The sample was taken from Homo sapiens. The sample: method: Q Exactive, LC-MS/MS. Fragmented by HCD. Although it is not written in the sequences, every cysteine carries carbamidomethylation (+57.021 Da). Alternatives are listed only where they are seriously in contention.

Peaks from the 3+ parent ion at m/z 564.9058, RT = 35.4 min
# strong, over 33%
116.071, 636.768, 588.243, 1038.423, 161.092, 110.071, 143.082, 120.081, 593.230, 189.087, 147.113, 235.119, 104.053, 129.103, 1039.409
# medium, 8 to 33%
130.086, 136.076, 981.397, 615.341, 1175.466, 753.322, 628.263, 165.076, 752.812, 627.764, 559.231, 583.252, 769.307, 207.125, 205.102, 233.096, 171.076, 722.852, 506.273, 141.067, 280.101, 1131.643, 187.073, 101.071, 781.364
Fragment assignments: 147.113 y1, 583.252 y4, 769.307 y6, 981.397 y8, 1038.423 y9, 1175.466 y10, 588.243 y10 2+, 636.768 y11 2+, 752.812 y13 2+, 189.087 b2, 129.103 y1-H2O, 130.086 y1-NH3, 627.764 y11-H2O 2+, 628.263 y11-NH3 2+, 171.076 b2-H2O, 161.092 a2, 559.231 precursor-NH3 3+, 187.073 DA internal, 205.102 TM-CO internal, 207.125 PH-CO internal, 233.096 TM internal, 235.119 PH internal, 104.053 imm M, 110.071 imm H, 120.081 imm F
Putative peptide: STMTPHGPDADCFEK [0.99]
Modified residues: only the fixed ones
Monoisotopic mass: 1691.6920 Da
Backbone bonds with an ion: 8 of 14
Taxon: Homo sapiens
Residues whose order the peaks leave open: S1-T2, M3-T4, P8-D9, A10-D11, C12-E14